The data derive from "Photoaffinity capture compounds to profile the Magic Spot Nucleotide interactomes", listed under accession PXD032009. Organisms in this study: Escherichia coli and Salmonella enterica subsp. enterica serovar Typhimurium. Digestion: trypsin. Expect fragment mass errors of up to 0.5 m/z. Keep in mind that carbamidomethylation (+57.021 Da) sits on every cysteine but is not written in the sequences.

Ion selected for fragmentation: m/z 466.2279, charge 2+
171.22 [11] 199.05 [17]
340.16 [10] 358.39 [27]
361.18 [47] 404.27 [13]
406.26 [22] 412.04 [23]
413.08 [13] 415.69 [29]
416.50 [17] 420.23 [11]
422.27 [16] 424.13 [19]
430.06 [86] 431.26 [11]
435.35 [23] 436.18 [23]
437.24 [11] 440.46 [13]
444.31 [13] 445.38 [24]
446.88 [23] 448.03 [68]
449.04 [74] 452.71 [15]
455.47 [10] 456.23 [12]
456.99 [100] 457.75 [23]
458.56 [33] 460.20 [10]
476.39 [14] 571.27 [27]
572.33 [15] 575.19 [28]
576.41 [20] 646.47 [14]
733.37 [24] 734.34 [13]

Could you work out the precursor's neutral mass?
930.441 Da, where the mass equals 2 times (m/z − 1.00728).

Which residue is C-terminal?
It is glycine (G).

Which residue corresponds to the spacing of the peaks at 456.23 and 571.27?
The gap equals 115.04 and corresponds to aspartate (D), which has a residue mass of 115.03.

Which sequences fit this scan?
TPSAVDERG - firm

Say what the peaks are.
y3 361.18, y5 575.19, y7 733.37, y8^2 415.69, b2 199.05, b5 456.23, b6 571.27, prec-H2O^2 456.99, y7 M+1 734.34